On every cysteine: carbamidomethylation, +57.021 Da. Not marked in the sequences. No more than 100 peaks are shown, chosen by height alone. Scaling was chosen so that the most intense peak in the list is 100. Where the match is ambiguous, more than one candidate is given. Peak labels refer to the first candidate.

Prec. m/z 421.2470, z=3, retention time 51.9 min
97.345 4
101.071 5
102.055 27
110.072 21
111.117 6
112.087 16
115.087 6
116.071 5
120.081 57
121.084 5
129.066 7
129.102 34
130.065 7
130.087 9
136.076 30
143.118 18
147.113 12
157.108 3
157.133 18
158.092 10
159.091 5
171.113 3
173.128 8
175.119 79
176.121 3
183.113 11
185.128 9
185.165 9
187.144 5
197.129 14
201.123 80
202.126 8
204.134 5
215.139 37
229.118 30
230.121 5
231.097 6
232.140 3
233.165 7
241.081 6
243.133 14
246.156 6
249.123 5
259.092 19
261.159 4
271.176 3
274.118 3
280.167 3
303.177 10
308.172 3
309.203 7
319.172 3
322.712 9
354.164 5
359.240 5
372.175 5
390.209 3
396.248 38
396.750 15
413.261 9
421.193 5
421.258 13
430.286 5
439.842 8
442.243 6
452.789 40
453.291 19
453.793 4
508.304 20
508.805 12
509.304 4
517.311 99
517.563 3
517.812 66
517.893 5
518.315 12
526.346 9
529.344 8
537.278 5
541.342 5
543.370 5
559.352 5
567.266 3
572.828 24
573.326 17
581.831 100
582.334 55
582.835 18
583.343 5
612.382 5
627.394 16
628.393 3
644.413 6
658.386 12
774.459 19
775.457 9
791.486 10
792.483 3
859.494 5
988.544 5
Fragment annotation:
y1 +R	175.119
y3 +VR	430.286
y4 +L	543.370
y5 +T	644.413
y5^2	322.712
y6 +F	791.486
y6^2	396.248
y7^2 +I	452.789
y8^2 +E	517.311
y9^2 +E	581.831
b2 +VE	229.118
y1-H2O	157.108
y1-NH3	158.092
y3-NH3	413.261
y4-NH3	526.346
y5-NH3	627.394
y6-NH3	774.459
y8-H2O^2	508.304
y9-H2O^2	572.828
a2	201.123
int TL-CO	187.144
int TL-H2O	197.129
int TL	215.139
int EE-CO	231.097
int IF-CO	233.165
int EE-H2O	241.081
int EI	243.133
int FT	249.123
int EE	259.092
int IF	261.159
int EEI-H2O	354.164
int EEI	372.175
immonium E	102.055
immonium R-NH3	112.087
immonium F	120.081
immonium F isotope	121.084
y1 isotope	176.121
a2 isotope	202.126
b2 isotope	230.121
y6^2 isotope	396.750
y7^2 isotope	453.291
y7^2 2nd isotope	453.793
y8-H2O^2 isotope	508.805
y8-H2O^2 2nd isotope	509.304
y8^2 isotope	517.812
y8^2 2nd isotope	518.315
y9-H2O^2 isotope	573.326
y9^2 isotope	582.334
y9^2 2nd isotope	582.835
y5-NH3 isotope	628.393
y6-NH3 isotope	775.457
y6 isotope	792.483
Sequence: VEEIFTLVRR (confidence 99%)
Molecular formula: C57H96N16O16
Precursor mass error: +0.1 ppm
Share of listed intensity explained: 74%
Cleavages seen: 8 of 9
Neutral mass: 1260.719 Da

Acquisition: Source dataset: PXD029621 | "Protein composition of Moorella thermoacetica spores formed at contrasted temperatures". Origin (species): Moorella thermoacetica ATCC 39073. Conditions of this sample: strain: ATCC 39073; material: spores; treatment: sporulation at 55 °C; medium: meat liver agar; extract: total spore protein extract. Digested with trypsin. Acquired on Exactive Plus with HCD.